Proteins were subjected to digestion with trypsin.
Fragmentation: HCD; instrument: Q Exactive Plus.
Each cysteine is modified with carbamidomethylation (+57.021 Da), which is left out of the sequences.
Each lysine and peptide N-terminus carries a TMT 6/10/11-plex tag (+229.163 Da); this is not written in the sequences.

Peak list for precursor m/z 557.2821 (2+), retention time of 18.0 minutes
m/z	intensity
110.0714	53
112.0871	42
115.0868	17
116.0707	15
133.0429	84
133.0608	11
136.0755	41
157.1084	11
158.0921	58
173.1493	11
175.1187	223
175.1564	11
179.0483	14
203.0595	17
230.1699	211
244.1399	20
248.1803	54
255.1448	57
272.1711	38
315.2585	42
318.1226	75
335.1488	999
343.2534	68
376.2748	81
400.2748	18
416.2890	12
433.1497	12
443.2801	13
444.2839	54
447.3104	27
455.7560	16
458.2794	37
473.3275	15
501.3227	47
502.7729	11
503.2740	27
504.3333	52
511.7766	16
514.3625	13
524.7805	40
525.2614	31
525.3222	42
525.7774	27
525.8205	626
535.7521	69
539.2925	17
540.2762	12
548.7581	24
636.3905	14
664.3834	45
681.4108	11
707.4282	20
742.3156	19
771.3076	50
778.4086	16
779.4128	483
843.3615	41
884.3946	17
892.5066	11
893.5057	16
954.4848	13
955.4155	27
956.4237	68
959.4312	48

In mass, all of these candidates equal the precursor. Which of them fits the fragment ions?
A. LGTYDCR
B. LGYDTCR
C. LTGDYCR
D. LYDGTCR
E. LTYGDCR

Option A, LGTYDCR.

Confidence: 98%
Marked peaks:
| m/z | ion |
|---|---|
| 112.09 | imm R-NH3 |
| 133.04 | imm C(cam) |
| 136.08 | imm Y |
| 157.11 | y1-H2O |
| 158.09 | y1-NH3 |
| 175.12 | y1 |
| 230.17 | cleaved tag |
| 315.26 | a1 |
| 318.12 | y2-NH3 |
| 335.15 | y2 |
| 343.25 | b1 |
| 400.27 | b2 |
| 433.15 | y3-NH3 |
| 473.33 | a3 |
| 501.32 | b3 |
| 636.39 | a4 |
| 664.38 | b4 |
| 771.31 | y6 |
| 779.41 | b5 |